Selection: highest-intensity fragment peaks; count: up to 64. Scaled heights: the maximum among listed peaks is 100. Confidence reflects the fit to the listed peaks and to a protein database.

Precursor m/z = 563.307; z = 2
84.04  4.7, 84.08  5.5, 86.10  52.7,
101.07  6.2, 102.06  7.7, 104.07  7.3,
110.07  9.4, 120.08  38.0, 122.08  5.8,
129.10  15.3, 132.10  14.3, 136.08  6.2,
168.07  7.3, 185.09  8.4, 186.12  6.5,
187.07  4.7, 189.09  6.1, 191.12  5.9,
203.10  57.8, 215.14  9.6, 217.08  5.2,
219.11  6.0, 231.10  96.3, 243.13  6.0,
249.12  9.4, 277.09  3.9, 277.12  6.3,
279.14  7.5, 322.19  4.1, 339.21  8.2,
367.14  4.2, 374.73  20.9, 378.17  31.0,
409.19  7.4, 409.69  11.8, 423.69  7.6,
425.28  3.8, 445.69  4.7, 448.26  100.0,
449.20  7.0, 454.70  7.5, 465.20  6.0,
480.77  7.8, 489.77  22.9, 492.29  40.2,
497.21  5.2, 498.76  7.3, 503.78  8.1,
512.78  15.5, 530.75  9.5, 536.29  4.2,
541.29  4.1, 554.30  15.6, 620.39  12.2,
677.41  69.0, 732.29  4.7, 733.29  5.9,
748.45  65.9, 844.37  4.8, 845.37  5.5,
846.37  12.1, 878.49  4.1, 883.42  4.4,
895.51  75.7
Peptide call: TEFAGKGLRF
Confidence: 99%
Mods: none
Molecular formula: C52H80N14O14
Calculated mass: 1124.5978 Da
Intensity explained: 75%
Bonds covered: 8 of 9
Protein match: Phosphomannomutase 1 (PMM1, Q92871)
Species: Homo sapiens
Neutral mass: 1124.599 Da
Assignments: y_2 (322.19), y_4 (492.29), y_5 (620.39), y_6 (677.41), y_6++ (339.21), y_7 (748.45), y_7++ (374.73), y_8 (895.51), y_8++ (448.26), y_9++ (512.78), b_2 (231.10), b_3 (378.17), b_4 (449.20), b_9++ (480.77), y_8-NH3 (878.49), y_9-H2O++ (503.78), a_2 (203.10), p-H2O++ (554.30), int(GK) (186.12), int(FA-CO) (191.12), int(FA) (219.11), int(EF-CO) (249.12), int(EF) (277.12), imm(E-H2O) (84.04), imm(K-NH3) (84.08), imm(L/I) (86.10), imm(E) (102.06), imm(F) (120.08)

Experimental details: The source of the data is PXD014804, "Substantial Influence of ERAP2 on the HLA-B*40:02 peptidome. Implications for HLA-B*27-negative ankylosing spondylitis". Sample: Homo sapiens. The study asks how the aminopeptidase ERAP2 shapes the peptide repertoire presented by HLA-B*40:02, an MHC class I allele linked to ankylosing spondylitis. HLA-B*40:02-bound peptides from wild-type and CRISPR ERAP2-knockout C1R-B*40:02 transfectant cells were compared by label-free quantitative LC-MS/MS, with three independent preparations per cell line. The sample: strain: HMy2.C1R transfected with HLA-B*40:02; material: B lymphoblastoid cells; extract: HLA class I-bound peptides (W6/32 immunoaffinity, acid elution). No protease digestion was performed before the peptides were measured. Run on Q Exactive, fragmented with HCD.